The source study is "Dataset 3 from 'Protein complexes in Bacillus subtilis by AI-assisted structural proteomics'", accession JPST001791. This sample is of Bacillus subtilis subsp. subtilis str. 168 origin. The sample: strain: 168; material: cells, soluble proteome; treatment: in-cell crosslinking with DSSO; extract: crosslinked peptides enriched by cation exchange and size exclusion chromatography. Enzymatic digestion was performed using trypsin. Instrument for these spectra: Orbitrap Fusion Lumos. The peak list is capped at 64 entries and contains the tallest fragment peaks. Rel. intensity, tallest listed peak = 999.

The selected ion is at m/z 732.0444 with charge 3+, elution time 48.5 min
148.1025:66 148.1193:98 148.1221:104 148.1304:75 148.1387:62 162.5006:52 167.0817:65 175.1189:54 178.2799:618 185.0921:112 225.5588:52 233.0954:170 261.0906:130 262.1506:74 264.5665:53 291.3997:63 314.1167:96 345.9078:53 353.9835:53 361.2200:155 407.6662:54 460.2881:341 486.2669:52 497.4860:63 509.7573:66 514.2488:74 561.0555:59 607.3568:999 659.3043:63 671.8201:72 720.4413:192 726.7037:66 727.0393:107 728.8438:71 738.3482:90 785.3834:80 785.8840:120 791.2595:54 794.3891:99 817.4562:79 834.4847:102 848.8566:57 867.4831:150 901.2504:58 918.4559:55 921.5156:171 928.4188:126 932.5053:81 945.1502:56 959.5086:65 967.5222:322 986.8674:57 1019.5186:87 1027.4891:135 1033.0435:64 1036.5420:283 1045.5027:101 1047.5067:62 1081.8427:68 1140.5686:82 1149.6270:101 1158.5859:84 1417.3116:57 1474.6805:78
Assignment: EMAETLRDVIDSNIFVVSR
Match probability: 0.99
Modified residues: none
Elemental formula: C94H156N26O32S
Theoretical neutral mass: 2193.1100 Da
Precursor mass error: +0.6 ppm
Share of listed intensity explained: 63%
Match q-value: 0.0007
Species: Bacillus subtilis
Neutral mass: 2193.111 Da
Residues whose order the peaks leave open: A3-E4, T5-V9
Assigned peaks:
m/z 175.1189: y1+
m/z 262.1506: y2+
m/z 361.2200: y3+
m/z 460.2881: y4+
m/z 607.3568: y5+
m/z 720.4413: y6+
m/z 834.4847: y7+
m/z 921.5156: y8+
m/z 1036.5420: y9+
m/z 1149.6270: y10+
m/z 867.4831: y15++
m/z 967.5222: y17++
m/z 1033.0435: y18++
m/z 261.0906: b2+
m/z 1045.5027: b9+
m/z 1158.5859: b10+
m/z 1474.6805: b13+
m/z 794.3891: b14++
m/z 817.4562: y7-NH3+
m/z 1019.5186: y9-NH3+
m/z 314.1167: b3-H2O+
m/z 928.4188: b8-H2O+
m/z 1027.4891: b9-H2O+
m/z 514.2488: b9-H2O++
m/z 1140.5686: b10-H2O+
m/z 671.8201: b12-H2O++
m/z 728.8438: b13-H2O++
m/z 785.3834: b14-H2O++
m/z 233.0954: a2+
m/z 486.2669: int(TLRD)
m/z 785.8840: b14-H2O++ isotope